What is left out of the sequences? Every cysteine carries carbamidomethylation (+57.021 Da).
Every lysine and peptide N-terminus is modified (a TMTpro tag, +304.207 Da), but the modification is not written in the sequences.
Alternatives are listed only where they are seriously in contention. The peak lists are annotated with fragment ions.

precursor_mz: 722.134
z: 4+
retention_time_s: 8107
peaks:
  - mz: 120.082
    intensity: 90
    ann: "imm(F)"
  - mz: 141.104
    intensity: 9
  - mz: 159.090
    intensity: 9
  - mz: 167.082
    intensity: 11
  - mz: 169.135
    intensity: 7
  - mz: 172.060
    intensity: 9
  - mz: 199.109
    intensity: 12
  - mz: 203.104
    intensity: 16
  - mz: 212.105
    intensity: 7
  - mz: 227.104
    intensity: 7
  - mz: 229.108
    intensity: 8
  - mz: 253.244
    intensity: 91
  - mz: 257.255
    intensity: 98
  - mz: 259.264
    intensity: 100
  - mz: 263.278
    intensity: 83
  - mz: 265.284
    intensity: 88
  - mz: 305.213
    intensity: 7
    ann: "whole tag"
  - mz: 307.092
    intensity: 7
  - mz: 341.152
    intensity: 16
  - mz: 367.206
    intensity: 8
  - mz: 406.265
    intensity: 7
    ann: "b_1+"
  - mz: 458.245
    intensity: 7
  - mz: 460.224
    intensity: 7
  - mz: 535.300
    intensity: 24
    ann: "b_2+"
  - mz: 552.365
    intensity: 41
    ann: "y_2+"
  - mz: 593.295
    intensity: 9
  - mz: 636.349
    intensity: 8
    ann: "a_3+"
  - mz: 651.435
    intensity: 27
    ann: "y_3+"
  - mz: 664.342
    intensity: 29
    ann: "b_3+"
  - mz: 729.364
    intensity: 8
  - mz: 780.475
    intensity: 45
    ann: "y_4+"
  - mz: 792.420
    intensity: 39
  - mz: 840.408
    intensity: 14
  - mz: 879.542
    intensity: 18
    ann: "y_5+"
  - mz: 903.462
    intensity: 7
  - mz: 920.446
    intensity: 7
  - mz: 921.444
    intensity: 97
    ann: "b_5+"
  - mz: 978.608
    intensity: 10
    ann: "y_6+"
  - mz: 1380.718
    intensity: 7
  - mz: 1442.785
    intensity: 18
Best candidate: TEEQEPELTSTPNFVVEVTK (0.99)
Chemical formula: C115[13C]14H207N25[15N]4O44
Matched intensity: 36%
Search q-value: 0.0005
Neutral mass: 2884.507 Da
Order not fixed by the main ion series: Q4-E5, P6-F14, T19-K20

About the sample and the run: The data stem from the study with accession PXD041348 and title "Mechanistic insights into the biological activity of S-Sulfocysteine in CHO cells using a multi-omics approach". The biological source of the sample is Cricetulus griseus. Sample details: run type: fraction series; strain: CHO-K1 GS; material: cells; extract: tryptic peptides, high pH reversed-phase fraction; fraction: fraction 2. Digestion enzyme: trypsin. Instrument for these spectra: timsTOF Pro.